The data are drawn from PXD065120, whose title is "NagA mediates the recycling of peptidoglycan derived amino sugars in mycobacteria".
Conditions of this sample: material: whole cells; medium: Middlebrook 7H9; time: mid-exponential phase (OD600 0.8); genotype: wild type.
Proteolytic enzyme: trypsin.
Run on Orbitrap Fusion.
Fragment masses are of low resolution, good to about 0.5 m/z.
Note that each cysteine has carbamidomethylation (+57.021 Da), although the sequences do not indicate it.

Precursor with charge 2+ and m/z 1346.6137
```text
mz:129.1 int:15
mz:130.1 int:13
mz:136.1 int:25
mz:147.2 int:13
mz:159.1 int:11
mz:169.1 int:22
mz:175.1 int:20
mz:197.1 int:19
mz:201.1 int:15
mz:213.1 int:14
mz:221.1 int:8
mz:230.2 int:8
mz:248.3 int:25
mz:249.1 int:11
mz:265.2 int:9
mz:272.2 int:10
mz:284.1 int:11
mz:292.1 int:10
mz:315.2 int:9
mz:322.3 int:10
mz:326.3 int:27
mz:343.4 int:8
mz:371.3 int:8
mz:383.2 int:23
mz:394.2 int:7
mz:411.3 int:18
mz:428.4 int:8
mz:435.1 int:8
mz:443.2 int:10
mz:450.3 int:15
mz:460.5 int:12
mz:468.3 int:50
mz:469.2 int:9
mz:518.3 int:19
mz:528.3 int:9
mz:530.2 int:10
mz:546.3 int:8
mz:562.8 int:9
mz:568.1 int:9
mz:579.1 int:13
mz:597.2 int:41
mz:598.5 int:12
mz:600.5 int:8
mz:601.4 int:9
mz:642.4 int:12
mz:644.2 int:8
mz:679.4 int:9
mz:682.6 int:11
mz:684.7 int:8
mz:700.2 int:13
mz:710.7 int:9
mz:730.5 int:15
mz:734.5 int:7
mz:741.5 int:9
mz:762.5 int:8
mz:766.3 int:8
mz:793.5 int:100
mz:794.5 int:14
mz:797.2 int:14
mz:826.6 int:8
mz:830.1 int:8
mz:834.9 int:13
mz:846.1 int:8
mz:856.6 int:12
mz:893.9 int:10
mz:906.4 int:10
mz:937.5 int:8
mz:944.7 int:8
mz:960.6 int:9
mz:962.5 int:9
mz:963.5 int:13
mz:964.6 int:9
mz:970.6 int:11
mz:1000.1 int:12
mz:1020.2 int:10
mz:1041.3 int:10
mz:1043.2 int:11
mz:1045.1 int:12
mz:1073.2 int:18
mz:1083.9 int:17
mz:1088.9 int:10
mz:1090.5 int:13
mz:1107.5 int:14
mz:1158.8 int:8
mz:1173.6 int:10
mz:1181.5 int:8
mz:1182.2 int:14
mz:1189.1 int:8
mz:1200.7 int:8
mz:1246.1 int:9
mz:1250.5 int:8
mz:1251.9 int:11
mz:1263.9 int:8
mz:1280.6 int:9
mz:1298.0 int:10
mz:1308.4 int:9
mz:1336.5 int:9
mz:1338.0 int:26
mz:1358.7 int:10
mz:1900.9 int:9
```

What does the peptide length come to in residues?
It has 22 residues.

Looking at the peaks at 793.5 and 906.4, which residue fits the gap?
The observed gap, 112.9, agrees with the residue mass of leucine or isoleucine (L/I), 113.1.

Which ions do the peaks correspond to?
147.2 is y1 +K, 248.3 is y2 +T, 411.3 is y3 +Y, 468.3 is y4 +G, 597.2 is y5 +E, 793.5 is y7 +PV, 906.4 is y8 +L, 963.5 is y9 +G, 265.2 is b2 +YT, 960.6 is b7, 1107.5 is b8 +F, 1336.5 is b10 +ND, 129.1 is y1-H2O, 230.2 is y2-H2O, 1090.5 is b8-NH3, 469.2 is y4 iso1, 794.5 is y7 iso1, 964.6 is y9 iso1

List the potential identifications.
#1 YTFDNRYFNDTYEGLPVEGYTK	0.99

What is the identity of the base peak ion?
It is y7 at m/z 793.5: the last 7 residues (PVEGYTK), charge 1+.

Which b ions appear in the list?
b2, b7, b8 and b10.

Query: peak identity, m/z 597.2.
m/z 597.2 is identified as y5, representing the last 5 residues (EGYTK), charge 1+.